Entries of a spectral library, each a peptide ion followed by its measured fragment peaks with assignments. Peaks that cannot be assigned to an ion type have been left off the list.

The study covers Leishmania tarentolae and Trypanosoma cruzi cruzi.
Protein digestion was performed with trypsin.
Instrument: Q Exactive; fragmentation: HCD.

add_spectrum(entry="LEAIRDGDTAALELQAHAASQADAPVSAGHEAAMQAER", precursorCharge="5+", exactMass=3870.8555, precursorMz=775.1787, mass=[314.172, 485.233, 486.242, 557.279, 629.286, 634.297, 678.820, 705.334, 727.347, 762.864, 820.381, 839.740, 855.902, 870.431, 882.751, 905.414, 920.444, 938.472, 971.475, 974.001, 998.959, 1034.478, 1042.507, 1099.498, 1113.554, 1174.583, 1226.645, 1257.562, 1355.678, 1453.695], ab=[0.183, 0.189, 0.187, 0.274, 0.405, 0.136, 0.168, 0.213, 1.000, 0.367, 0.326, 0.235, 0.221, 0.344, 0.263, 0.322, 0.285, 0.128, 0.283, 0.177, 0.161, 0.130, 0.570, 0.368, 0.958, 0.134, 0.166, 0.351, 0.152, 0.220], annotation=["b3", "y14+++", "b9++", "b11++", "y12++", "y5", "y13++", "y6", "y14++", "y15++", "y16++", "y25+++", "y17++", "b8", "y26+++", "y8", "y27+++", "b18++", "b9", "b19++", "y20++", "y21++", "b10", "y10", "b11", "b23++", "b12", "y12", "b13", "y14"])
Certainty: 99%

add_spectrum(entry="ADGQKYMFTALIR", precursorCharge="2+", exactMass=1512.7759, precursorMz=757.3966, mass=[120.081, 136.076, 159.077, 175.119, 186.086, 187.071, 244.092, 354.141, 372.149, 573.373, 663.314, 720.438, 851.483, 1014.546, 1142.645], ab=[0.170, 0.311, 0.126, 0.366, 0.202, 0.196, 0.129, 0.211, 0.161, 0.304, 0.163, 0.294, 0.819, 1.000, 0.229], annotation=["imm. F", "imm. Y", "a2", "y1", "internal GQ", "b2", "b3", "b4-H2O", "b4", "y5", "b6", "y6", "y7", "y8", "y9"])
Certainty: 99%